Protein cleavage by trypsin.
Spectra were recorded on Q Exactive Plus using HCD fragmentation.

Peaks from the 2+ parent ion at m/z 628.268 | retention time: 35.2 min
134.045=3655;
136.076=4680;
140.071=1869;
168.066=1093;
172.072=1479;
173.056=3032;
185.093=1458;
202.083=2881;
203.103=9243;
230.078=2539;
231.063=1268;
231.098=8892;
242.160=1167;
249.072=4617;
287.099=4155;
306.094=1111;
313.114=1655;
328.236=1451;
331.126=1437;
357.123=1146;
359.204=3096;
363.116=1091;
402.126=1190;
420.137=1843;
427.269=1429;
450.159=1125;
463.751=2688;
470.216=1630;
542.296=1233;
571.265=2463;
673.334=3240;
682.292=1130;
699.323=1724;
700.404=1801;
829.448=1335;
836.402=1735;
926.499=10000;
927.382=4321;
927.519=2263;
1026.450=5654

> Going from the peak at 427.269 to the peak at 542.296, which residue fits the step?
The gap comes to 115.027. The residue that fits is aspartate (D), residue mass 115.027.

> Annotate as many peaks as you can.
- y1 +D, 134.045
- y2 +D, 249.072
- y3 +G, 306.094
- y4 +G, 363.116
- y5 +G, 420.137
- b3 +K(gg)LA, 427.269
- b4 +D, 542.296
- b5 +M, 673.334
- b6 +Y, 836.402
- y2-H2O, 231.063
- y5-H2O, 402.126
- a2, 328.236
- int. GGG, 172.072
- int. GGD, 230.078
- int. GGGD, 287.099
- Y immonium, 136.076

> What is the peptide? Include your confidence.
1) K(gg)LADMYGGGDD - very strong